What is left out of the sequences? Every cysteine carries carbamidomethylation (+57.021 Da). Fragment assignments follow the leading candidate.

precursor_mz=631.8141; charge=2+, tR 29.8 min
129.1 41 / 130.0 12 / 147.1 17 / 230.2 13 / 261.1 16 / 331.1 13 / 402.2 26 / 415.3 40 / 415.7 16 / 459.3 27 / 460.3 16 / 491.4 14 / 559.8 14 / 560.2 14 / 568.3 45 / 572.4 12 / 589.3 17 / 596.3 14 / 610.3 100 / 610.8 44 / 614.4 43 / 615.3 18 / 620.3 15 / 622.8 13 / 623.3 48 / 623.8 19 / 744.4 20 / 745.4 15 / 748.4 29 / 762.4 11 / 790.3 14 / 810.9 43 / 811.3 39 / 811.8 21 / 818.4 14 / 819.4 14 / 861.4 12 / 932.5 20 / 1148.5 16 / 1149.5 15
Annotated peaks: 129.1 = y1-H2O | 147.1 = y1 | 261.1 = y2 | 331.1 = b3 | 402.2 = b4 | 559.8 = y10++ | 620.3 = y5 | 622.8 = prec-H2O++ | 744.4 = b7 | 748.4 = y6 | 861.4 = y7 | 932.5 = y8
Possible sequences:
#1 (carb)-TGEALKTEENK (prob. 0.85)
#2 another sequence or form (prob. 0.15)
Modifications: carbamylation on the N-terminus | Formula: C51H87N15O22 | Mass error: -1.1 ppm | Share of listed intensity explained: 25% | Bond coverage: 8 of 10 | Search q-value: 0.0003 | Precursor neutral mass: 1261.614 Da | Order taken from the database: G2-E3

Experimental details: The biological source of the sample is Homo sapiens. Enzyme: trypsin. Acquired on Orbitrap Fusion Lumos with HCD. The fragment scans are low resolution (about ±0.5 m/z).